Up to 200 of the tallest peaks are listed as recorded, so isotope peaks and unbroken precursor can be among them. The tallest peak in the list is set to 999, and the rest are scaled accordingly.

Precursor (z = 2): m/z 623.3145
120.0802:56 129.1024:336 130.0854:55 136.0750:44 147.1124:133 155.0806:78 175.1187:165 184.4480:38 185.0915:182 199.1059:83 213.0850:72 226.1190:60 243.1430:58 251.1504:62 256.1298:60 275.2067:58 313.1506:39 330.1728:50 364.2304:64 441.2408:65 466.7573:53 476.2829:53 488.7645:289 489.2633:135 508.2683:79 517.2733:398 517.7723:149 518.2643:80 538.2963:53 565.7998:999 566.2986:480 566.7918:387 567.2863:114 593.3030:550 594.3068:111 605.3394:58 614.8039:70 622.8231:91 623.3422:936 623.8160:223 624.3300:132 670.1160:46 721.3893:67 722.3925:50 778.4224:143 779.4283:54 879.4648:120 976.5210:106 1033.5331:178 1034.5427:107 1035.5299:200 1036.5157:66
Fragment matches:
  175.1187 y1
  593.3030 y5
  721.3893 y6
  778.4224 y7
  879.4648 y8
  976.5210 y9
  488.7645 y9 2+
  1033.5331 y10
  517.2733 y10 2+
  565.7998 y11 2+
  213.0850 b2
  508.2683 y10-H2O 2+
  185.0915 a2
  614.8039 p-NH3 2+
  155.0806 int. PG
  199.1059 int. PT
  256.1298 int. GPT
  313.1506 int. GPTG
  538.2963 int. PGPTGK
  136.0750 Imm-Y
  489.2633 y9 2+ isotope
  517.7723 y10 2+ isotope
  566.2986 y11 2+ isotope
  594.3068 y5 isotope
  722.3925 y6 isotope
  779.4283 y7 isotope
  1034.5427 y10 isotope
Peptide call: DPGPTGKPYSAR
Conf.: 99%
Lower-ranked matches: none
PTMs: none
Theoretical neutral mass: 1244.6149 Da
Precursor mass error: -0.4 ppm
Explained intensity: 58%
Backbone bonds with an ion: 8 of 11
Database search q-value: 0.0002

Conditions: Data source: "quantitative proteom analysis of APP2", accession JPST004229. The sample material stems from Arabidopsis thaliana. Enzyme used for proteolysis: trypsin. Recorded with HCD fragmentation (instrument: Orbitrap Exploris 480).